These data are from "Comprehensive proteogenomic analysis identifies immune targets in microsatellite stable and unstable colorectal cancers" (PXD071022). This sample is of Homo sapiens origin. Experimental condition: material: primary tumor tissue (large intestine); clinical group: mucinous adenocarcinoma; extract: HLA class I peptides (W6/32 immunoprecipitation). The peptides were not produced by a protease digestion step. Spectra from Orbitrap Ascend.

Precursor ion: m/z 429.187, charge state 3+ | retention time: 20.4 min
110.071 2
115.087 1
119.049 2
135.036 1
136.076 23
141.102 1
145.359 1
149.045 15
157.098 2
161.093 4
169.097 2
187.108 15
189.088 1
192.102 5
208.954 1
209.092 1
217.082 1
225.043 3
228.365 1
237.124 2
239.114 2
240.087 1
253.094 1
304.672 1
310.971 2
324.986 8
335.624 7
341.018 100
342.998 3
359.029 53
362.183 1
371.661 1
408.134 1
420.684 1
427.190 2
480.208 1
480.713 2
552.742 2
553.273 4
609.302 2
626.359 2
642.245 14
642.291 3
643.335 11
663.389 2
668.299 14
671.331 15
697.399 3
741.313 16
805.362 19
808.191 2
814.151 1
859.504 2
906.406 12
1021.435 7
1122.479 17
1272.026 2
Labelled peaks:
553.273 → y4
668.299 → y5 +D
805.362 → y6 +H
906.406 → y7 +T
1021.435 → y8 +D
1122.479 → y9 +T
552.742 → b9++
237.124 → a2
110.071 → imm(H)
136.076 → imm(Y)
Sequence: YTDTHDNTRY
Est. probability: 99%
Modifications: none
Molecular formula: C54H76N16O21
Calculated mass: 1284.5371 Da
Explained intensity: 24%
Backbone bonds with an ion: 7 of 9
Species: Homo sapiens
Order not fixed by the main ion series: N7-R9